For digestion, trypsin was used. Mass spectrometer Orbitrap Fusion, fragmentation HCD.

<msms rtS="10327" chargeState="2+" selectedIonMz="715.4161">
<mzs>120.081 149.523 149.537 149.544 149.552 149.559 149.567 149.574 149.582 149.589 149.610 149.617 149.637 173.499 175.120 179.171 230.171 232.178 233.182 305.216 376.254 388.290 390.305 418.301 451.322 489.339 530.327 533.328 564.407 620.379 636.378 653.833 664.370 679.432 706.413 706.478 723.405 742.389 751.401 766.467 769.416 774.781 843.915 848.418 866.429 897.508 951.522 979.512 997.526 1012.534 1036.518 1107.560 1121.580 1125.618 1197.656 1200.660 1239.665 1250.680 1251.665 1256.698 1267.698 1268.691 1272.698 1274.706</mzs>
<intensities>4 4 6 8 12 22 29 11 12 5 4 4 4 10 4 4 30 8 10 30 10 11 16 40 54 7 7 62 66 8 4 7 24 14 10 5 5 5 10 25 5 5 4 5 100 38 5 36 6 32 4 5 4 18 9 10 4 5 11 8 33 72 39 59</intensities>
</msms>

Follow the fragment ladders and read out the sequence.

The neutral mass is 1428.818 Da for the 2+ precursor at m/z 715.4161.

Reading from the C-terminal end, the y series starts at water plus a proton (19.018):
y1 451.322: +432.304 = K(+304.21)
y2 564.407: +113.085 = L/I
y3 679.432: +115.025 = D
y4 766.467: +87.035 = S
y5 897.508: +131.041 = M
y6 1012.534: +115.026 = D
From the last y ion to the whole peptide (MH+): 417.29 = L/I with the terminal +304.21

The b ladder begins at 1.007 (a proton) and is read from the N-terminus:
b1 418.301: +417.294 = L/I with the terminal +304.21
b2 533.328: +115.027 = D
b3 664.370: +131.042 = M
b4 751.401: +87.031 = S
b5 866.429: +115.028 = D
b6 979.512: +113.083 = L/I
Gap from the last b ion to MH+ - H2O: 432.30 = K(+304.21)

Match = (tmtpro)-LDMSDLK(tmtpro), mass (calc.) = 1428.814 Da. These steps cannot tell L from I.

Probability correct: 99%
Peak identities:
866.429 → b5
564.407 → y2
533.328 → b2
451.322 → y1
418.301 → b1
897.508 → y5
979.512 → b6
1012.534 → y6
305.216 → intact tag
766.467 → y4
664.370 → b3
390.305 → a1
679.432 → y3
751.401 → b4
706.413 → precursor-H2O 2+
848.418 → b5-H2O
723.405 → a4
951.522 → a6
636.378 → a3